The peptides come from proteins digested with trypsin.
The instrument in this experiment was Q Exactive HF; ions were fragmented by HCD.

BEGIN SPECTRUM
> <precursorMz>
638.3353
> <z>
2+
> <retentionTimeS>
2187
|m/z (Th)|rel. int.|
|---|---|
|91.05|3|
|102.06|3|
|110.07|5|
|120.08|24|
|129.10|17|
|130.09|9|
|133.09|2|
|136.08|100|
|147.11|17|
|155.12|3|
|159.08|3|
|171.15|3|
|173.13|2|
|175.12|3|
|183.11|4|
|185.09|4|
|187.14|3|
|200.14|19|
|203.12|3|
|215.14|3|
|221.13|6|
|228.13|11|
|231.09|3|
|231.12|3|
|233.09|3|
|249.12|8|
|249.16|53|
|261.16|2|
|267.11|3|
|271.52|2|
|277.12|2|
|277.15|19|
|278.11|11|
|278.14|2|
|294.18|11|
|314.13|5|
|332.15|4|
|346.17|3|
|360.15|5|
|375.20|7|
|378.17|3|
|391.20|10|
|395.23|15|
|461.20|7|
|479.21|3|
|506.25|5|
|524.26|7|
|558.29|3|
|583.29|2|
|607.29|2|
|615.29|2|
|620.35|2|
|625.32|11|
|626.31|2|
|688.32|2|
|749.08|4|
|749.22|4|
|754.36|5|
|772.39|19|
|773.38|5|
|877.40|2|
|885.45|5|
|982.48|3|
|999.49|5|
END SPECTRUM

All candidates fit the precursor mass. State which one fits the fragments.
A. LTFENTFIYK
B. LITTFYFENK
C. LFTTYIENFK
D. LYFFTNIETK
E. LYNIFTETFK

LYNIFTETFK, labeled E. Matched b and y ions by option: 2 for A, 2 for B, 5 for C, 2 for D and 9 for E.

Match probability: 0.99
What each peak is: immonium E 102.06, immonium F 120.08, y1-H2O 129.10, y1-NH3 130.09, immonium Y 136.08, y1 147.11, int NI-CO 200.14, int FT-CO 221.13, int NI 228.13, int FT 249.12, a2 249.16, b2 277.15, int YN 278.11, y2 294.18, int TET-H2O 314.13, int TET 332.15, int FTE-H2O 360.15, int NIF 375.20, int FTE 378.17, b3 391.20, y3 395.23, int FTET 479.21, y4-H2O 506.25, y4 524.26, y5 625.32, y6 772.39, b8 982.48